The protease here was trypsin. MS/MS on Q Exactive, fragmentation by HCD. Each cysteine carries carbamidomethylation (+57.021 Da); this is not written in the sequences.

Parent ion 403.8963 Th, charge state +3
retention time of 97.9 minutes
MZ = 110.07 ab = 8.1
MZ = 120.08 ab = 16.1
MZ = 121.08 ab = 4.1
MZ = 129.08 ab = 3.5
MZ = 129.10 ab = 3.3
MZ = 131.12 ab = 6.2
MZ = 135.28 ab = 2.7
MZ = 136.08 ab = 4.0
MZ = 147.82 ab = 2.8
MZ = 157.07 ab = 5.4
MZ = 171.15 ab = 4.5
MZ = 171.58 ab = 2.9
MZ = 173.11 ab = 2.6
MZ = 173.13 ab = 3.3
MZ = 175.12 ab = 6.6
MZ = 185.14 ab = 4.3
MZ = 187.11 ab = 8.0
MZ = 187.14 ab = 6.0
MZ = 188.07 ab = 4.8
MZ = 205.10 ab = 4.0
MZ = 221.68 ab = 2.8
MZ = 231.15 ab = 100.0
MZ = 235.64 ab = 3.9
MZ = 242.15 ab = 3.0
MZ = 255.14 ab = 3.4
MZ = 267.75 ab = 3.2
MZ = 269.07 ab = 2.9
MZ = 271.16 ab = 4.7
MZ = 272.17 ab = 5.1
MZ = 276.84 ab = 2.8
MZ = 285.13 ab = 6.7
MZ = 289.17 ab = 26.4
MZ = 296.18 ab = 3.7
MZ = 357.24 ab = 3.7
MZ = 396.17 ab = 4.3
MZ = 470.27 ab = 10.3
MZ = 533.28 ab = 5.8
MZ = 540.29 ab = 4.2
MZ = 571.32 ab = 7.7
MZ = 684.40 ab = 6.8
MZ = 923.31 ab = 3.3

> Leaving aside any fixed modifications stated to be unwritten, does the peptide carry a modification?
No.

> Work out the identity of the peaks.
175.12 → y1 +R
272.17 → y2 +P
470.27 → y4 +PT
235.64 → y4(2+)
571.32 → y5 +T
684.40 → y6 +L
242.15 → b2 +LQ
255.14 → y2-NH3
540.29 → y9-NH3(2+)
110.07 → H immonium
120.08 → F immonium

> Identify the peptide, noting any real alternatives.
LQFHLTPTPR 0.99

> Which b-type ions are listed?
b2.

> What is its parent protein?
Flavodoxin-like domain-containing protein (LOC112291487, A9RYP3), residues 237 to 246.

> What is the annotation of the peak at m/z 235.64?
m/z 235.64 is y4(2+): the last 4 residues (PTPR), charge 2+.